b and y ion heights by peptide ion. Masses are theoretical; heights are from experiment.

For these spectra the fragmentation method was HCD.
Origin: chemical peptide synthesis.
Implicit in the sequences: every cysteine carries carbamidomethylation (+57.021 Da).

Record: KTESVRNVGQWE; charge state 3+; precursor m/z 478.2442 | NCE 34
148.060  100 y1
230.150  5 b2
334.140  21 y2
351.201  2 b6^2
359.193  2 b3
408.222  10 b7^2
446.225  1 b4
457.756  11 b8^2
486.267  21 b9^2
550.296  47 b10^2
643.336  4 b11^2
815.437  2 b7
914.505  1 b8
971.527  15 b9
1099.585  8 b10

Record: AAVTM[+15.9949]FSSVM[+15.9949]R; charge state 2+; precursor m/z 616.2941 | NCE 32
143.081  24 b2
175.119  10 y1
242.150  21 b3
322.154  8 y2
343.198  13 b4
421.223  7 y3
445.199  14 y7^2
490.233  4 b5
495.723  29 y8^2
508.255  20 y4
545.257  6 y9^2
595.287  56 y5
637.301  2 b6
724.333  3 b7
742.355  100 y6
889.391  35 y7
990.438  51 y8
1089.507  6 y9

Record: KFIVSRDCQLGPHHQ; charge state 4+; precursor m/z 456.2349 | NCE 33
147.076  89 y1
211.101  2 y3^2
259.627  31 y4^2
276.171  11 b2
284.135  100 y2
288.138  20 y5^2
336.176  2 b8^3
344.680  5 y6^2
389.255  11 b3
421.194  33 y3
423.745  5 b7^2
478.562  5 y12^3
488.323  3 b4
503.761  56 b8^2
516.256  10 y13^3
518.247  48 y4
559.288  31 b14^3
567.790  43 b9^2
575.268  59 y5
624.332  3 b10^2
652.843  5 b11^2
667.805  28 y11^2
688.353  13 y6
701.369  5 b12^2
717.339  87 y12^2
769.898  8 b13^2
773.881  15 y13^2

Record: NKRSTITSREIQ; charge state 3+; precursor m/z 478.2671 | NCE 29
147.076  49 y1
260.160  2 y2
294.167  5 b5^2
350.709  21 b6^2
367.196  7 y6^2
401.233  5 b7^2
486.278  5 b4
522.799  5 b9^2
545.304  7 y4
587.326  70 b5
595.828  19 y10^2
632.336  42 y5
643.862  70 b11^2
659.875  14 y11^2
700.410  9 b6
733.384  100 y6
846.468  7 y7

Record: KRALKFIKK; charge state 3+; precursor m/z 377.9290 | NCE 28
147.113  74 y1
235.166  17 b4^2
268.184  57 y4^2
275.208  52 y2
299.213  78 b5^2
356.240  17 b3
372.748  39 b6^2
388.292  35 y3
429.290  57 b7^2
469.325  65 b4
493.337  65 b8^2
502.342  96 y8^2
535.360  100 y4
597.419  61 b5
663.455  17 y5
744.488  26 b6
857.572  48 b7

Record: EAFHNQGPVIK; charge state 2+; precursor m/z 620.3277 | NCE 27
147.113  52 y1
201.087  16 b2
260.197  48 y2
392.672  4 b7^2
441.199  12 b8^2
446.754  100 y8^2
456.318  16 y4
485.214  24 b4
490.733  12 b9^2
513.340  28 y5
520.288  84 y9^2
547.275  4 b10^2
555.806  28 y10^2
599.257  16 b5
641.398  20 y6
727.316  16 b6
755.441  64 y7
784.337  20 b7
892.500  32 y8
980.458  44 b9
1039.568  8 y9
1093.542  24 b10

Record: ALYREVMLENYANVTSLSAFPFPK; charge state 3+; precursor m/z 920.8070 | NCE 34
147.113  15 y1
185.128  9 b2
244.166  100 y2
488.287  57 y4
553.289  11 b9^2
610.311  9 b10^2
633.336  11 b5
635.355  17 y5
691.842  23 b11^2
706.392  20 y6
732.404  23 b6
793.424  29 y7
833.917  15 b14^2
863.444  45 b7
906.508  28 y8
976.528  40 b8
993.540  20 y9
1094.588  46 y10
1105.571  48 b9
1193.656  11 y11
1219.614  60 b10
1307.699  12 y12
1453.714  14 b12

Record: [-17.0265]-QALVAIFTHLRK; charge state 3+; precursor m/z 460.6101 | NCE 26
183.076  2 b2
277.182  1 y4^2
296.160  8 b3
327.706  2 y5^2
395.229  7 b4
401.240  18 y6^2
416.298  2 y3
457.782  20 y7^2
466.266  2 b5
493.301  100 y8^2
542.835  34 y9^2
553.357  4 y4
599.377  5 y10^2
654.405  5 y5
801.473  8 y6

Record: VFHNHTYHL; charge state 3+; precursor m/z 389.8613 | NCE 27
132.102  20 y1
247.144  9 b2
269.161  72 y2
318.156  5 b5^2
335.669  3 y5^2
368.680  3 b6^2
392.690  16 y6^2
432.224  20 y3
450.212  3 b7^2
461.220  100 y7^2
533.272  23 y4
534.754  77 y8^2
670.331  26 y5
784.374  54 y6
899.416  4 b7

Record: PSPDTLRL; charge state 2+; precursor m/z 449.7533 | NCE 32
132.102  4 y1
185.092  32 b2
288.203  2 y2
357.711  44 y6^2
401.227  3 y7^2
401.287  3 y3
502.335  35 y4
617.362  32 y5
714.414  100 y6
801.446  41 y7

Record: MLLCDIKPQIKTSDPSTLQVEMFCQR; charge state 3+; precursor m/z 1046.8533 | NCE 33
175.119  33 y1
245.132  96 b2
303.178  10 y2
358.216  33 b3
463.208  18 y3
518.247  8 b4
610.277  16 y4
633.273  26 b5
741.317  47 y5
746.358  10 b6
870.360  58 y6
969.428  64 y7
1097.487  56 y8
1133.054  10 y19^2
1210.571  26 y9
1311.618  18 y10
1398.650  19 y11
1495.703  100 y12
1610.730  11 y13
1697.762  8 y14
1798.810  7 y15

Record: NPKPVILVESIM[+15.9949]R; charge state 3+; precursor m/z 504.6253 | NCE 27
175.119  5 y1
212.103  1 b2
261.639  3 y4^2
322.154  10 y2
325.205  5 b6^2
326.160  1 y5^2
340.198  4 b3
375.694  7 y6^2
381.747  21 b7^2
431.281  5 b8^2
432.236  2 y7^2
435.238  10 y3
495.803  3 b9^2
522.270  52 y4
536.319  24 b5
649.403  93 b6
651.313  100 y5
750.381  48 y6
762.487  75 b7
861.556  9 b8
863.466  11 y7

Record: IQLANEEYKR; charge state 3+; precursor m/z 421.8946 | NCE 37
175.119  100 y1
233.642  5 y3^2
242.150  36 b2
298.164  1 y4^2
303.214  26 y2
355.234  3 b3
362.685  5 y5^2
419.706  19 y6^2
455.225  15 y7^2
466.277  70 y3
511.767  2 y8^2
595.320  74 y4
724.362  64 y5
838.405  82 y6
909.442  99 y7
1022.527  8 y8

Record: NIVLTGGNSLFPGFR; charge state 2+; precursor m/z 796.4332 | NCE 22
175.119  4 y1
228.134  39 b2
327.203  63 b3
379.209  4 y3
440.287  24 b4
476.262  100 y4
541.334  20 b5
576.793  5 y11^2
598.356  3 b6
623.330  33 y5
633.336  10 y12^2
655.377  3 b7
682.870  29 y13^2
736.414  8 y6
739.412  2 y14^2
769.420  4 b8
823.446  9 y7
856.452  6 b9
937.489  7 y8
969.536  10 b10
994.510  15 y9
1051.532  46 y10
1116.605  27 b11
1152.580  55 y11
1213.658  1 b12
1265.664  40 y12
1364.732  17 y13
1417.747  1 b14